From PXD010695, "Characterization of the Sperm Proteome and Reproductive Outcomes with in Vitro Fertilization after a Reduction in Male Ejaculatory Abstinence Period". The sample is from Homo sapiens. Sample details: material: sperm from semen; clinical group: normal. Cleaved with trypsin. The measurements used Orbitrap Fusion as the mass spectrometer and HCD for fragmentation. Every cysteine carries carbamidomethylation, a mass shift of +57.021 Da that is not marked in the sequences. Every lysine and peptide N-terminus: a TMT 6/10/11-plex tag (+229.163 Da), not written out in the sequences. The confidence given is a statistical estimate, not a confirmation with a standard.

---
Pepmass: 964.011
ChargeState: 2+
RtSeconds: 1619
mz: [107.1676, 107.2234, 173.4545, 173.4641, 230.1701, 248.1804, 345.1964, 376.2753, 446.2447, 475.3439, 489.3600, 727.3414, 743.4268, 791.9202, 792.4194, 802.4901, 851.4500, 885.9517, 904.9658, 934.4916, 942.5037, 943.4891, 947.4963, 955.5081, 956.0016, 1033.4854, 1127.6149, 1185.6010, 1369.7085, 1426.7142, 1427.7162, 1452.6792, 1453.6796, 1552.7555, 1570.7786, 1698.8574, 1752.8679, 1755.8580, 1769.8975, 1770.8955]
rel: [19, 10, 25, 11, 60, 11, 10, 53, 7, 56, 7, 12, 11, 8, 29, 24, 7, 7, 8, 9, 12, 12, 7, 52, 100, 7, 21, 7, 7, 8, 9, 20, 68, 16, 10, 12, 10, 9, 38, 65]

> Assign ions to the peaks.
y(1) at 376.2753; y(2) at 475.3439; y(5) at 851.4500; y(9) at 1426.7142; y(10)++ at 791.9202; b(1) at 345.1964; b(4) at 743.4268; b(9) at 1452.6792; prec-NH3++ at 955.5081; tag ion at 230.1701; prec-NH3++ isotope at 956.0016; y(9) isotope at 1427.7162

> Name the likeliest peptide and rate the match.
DRLEFWCTDVK
Posterior probability: 0.99
Close rivals: none

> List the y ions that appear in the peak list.
y1, y2, y5, y9 and y10.